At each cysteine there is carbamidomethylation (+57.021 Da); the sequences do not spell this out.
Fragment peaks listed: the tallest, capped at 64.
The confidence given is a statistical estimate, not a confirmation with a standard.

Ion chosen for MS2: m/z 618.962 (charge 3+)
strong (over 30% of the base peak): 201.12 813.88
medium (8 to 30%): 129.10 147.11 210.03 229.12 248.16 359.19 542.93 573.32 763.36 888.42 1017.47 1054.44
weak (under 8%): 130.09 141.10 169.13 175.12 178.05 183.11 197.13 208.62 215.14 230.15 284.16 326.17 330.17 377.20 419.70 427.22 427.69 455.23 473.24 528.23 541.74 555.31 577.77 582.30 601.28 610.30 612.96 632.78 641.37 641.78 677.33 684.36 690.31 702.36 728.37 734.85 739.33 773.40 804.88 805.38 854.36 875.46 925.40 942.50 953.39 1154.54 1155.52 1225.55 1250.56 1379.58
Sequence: DLTGDKAHEDAEPVETK
How sure: 99%
Close rivals: none found
Mods: none; Monoisotopic mass: 1853.8643 Da; Protein: Sec-independent protein translocase protein TatA (tatA, A0A9R0NZE8); Position in protein: 46-62; Neutral mass: 1853.864 Da; Residues the ladder does not order: D1-L2
Peaks accounted for:
m/z 147.11: y1 +K
m/z 248.16: y2 +T
m/z 377.20: y3 +E
m/z 573.32: y5 +PV
m/z 702.36: y6 +E
m/z 773.40: y7 +A
m/z 888.42: y8 +D
m/z 1017.47: y9 +E
m/z 1154.54: y10 +H
m/z 577.77: y10++
m/z 1225.55: y11 +A
m/z 677.33: y12++ +K
m/z 734.85: y13++ +D
m/z 763.36: y14++ +G
m/z 813.88: y15++ +T
m/z 542.93: y15+++
m/z 229.12: b2 +DL
m/z 330.17: b3 +T
m/z 419.70: b8++
m/z 541.74: b10++ +ED
m/z 641.78: b12++ +AE
m/z 690.31: b13++ +P
m/z 129.10: y1-H2O
m/z 130.09: y1-NH3
m/z 230.15: y2-H2O
m/z 359.19: y3-H2O
m/z 555.31: y5-H2O
m/z 684.36: y6-H2O
m/z 804.88: y15-H2O++
m/z 805.38: y15-NH3++
m/z 632.78: b12-H2O++
m/z 201.12: a2
m/z 612.96: precursor-H2O+++
m/z 169.13: internal-PV-CO
m/z 197.13: internal-PV
m/z 215.14: internal-LT
m/z 326.17: internal-EPV
m/z 427.22: internal-PVET

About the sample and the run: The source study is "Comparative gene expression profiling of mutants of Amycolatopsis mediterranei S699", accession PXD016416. Sampled organism(s): Amycolatopsis mediterranei S699. Sample details: material: cells. The peptides come from proteins digested with trypsin. The instrument was Q Exactive.